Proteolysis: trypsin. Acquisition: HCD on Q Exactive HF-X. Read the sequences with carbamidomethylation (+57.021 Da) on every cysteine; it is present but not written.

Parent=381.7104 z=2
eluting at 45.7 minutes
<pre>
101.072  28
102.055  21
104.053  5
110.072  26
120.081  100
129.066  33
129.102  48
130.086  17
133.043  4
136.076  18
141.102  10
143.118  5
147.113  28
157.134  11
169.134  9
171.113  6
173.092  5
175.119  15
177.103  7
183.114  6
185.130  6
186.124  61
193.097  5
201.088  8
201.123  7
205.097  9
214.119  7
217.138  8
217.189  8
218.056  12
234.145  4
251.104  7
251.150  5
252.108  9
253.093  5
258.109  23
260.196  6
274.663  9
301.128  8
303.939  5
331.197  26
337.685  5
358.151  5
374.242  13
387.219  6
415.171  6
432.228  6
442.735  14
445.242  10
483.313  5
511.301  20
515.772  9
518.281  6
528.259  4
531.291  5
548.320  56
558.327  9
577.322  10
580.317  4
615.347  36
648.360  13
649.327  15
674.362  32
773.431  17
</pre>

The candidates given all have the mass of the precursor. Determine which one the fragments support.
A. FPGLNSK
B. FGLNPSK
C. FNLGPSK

The answer is B.

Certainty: 0.99
Interpreted peaks: {"120.081": "imm. F", "129.102": "y(1)-H2O", "130.086": "y(1)-NH3", "147.113": "y(1)", "177.103": "a(2)", "205.097": "b(2)", "214.119": "y(4)-H2O++", "234.145": "y(2)", "331.197": "y(3)", "432.228": "b(4)", "445.242": "y(4)", "558.327": "y(5)", "615.347": "y(6)"}
Probably co-isolated: IGAEVYHNLK (3+, m/z 381.88): b(2) 171.113, y(2) 260.196, y(3) 374.242, y(4) 511.301, y(5) 674.362, y(6) 773.431